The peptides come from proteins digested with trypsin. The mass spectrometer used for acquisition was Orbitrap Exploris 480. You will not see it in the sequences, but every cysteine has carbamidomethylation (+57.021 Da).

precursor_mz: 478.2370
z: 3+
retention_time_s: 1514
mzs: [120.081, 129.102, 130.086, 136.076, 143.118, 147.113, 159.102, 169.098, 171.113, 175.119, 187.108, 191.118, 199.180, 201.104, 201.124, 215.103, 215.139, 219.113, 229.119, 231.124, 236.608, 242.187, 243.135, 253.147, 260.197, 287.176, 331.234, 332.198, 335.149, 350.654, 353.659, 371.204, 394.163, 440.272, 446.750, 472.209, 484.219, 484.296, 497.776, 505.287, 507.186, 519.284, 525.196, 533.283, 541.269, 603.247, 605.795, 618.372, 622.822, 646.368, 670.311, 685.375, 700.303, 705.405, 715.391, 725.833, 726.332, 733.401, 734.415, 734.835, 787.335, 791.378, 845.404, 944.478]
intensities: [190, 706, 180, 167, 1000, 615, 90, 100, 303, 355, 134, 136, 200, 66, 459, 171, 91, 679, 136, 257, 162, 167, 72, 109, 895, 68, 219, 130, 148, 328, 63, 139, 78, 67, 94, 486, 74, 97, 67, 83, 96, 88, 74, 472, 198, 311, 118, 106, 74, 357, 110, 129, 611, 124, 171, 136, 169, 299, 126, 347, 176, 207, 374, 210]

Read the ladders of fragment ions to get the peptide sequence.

The precursor at m/z 478.2370, charge 3+, has a neutral mass of 1431.689 Da.

y series | from C-terminus | start H2O + H+ (19.018):
y1 175.119: +156.101 = R
y2 335.149: +160.030 = C(+57.02)
y3 472.209: +137.060 = H
y4 603.247: +131.038 = M
y5 700.303: +97.056 = P
y6 787.335: +87.032 = S
MH+ exceeds the last y ion by 645.36, corresponding to a gap that this step does not resolve

b series, read from the N-terminus, starting from a proton (1.007):
b 533.283: +532.276 = a gap that this step does not resolve
b 646.368: +113.085 = L/I
b 733.401: +87.033 = S

So far the sequence reads <532.276>LSPMHCR, with masses in place of the unread parts. Leu and Ile weigh the same, so both are written L.

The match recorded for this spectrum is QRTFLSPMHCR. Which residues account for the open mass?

The gap of 532.276 is QRTF, calculated 532.276.
Peptide mass: 1431.686 Da (calculated).

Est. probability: 0.99
Labelled peaks: 175.119 y1; 335.149 y2; 472.209 y3; 236.608 y3++; 603.247 y4; 700.303 y5; 350.654 y5++; 787.335 y6; 533.283 b4; 646.368 b5; 733.401 b6; 715.391 b6-H2O; 541.269 b9-NH3++; 505.287 a4; 618.372 a5; 705.405 a6; 120.081 F immonium